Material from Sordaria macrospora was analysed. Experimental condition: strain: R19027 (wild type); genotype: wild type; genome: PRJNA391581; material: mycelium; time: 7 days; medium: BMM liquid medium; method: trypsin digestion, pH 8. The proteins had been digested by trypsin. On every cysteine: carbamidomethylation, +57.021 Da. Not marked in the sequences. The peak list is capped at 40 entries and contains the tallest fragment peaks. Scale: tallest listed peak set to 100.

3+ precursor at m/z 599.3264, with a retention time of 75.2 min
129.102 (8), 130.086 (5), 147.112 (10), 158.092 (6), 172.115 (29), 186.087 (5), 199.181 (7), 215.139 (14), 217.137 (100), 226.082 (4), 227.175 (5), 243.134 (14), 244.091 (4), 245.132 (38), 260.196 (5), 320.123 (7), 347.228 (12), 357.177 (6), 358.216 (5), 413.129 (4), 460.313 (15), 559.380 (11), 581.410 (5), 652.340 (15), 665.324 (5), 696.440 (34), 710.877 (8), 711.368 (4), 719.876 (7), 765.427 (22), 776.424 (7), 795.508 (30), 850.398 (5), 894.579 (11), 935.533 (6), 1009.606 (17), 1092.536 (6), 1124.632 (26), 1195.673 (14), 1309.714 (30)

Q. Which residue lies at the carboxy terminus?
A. Lysine, i.e. K.

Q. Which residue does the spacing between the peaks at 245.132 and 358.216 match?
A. Gap: 113.084 | Match: leucine or isoleucine (L/I) | Residue mass: 113.084

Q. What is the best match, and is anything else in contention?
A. MLLENADDVVHVLSLK
ID confidence: high, 99%

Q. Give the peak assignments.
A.
147.112,y1
260.196,y2
347.228,y3
460.313,y4
559.380,y5
696.440,y6
795.508,y7
894.579,y8
1009.606,y9
1124.632,y10
1195.673,y11
1309.714,y12
719.876,y13^2
776.424,y14^2
245.132,b2
358.216,b3
129.102,y1-H2O
130.086,y1-NH3
710.877,y13-H2O^2
711.368,y13-NH3^2
217.137,a2
158.092,internal NA-CO
186.087,internal NA
199.181,internal LL-CO
215.139,internal LE-CO
226.082,internal EN-H2O
227.175,internal LL
243.134,internal LE
244.091,internal EN
357.177,internal LEN

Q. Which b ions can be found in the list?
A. b2 and b3.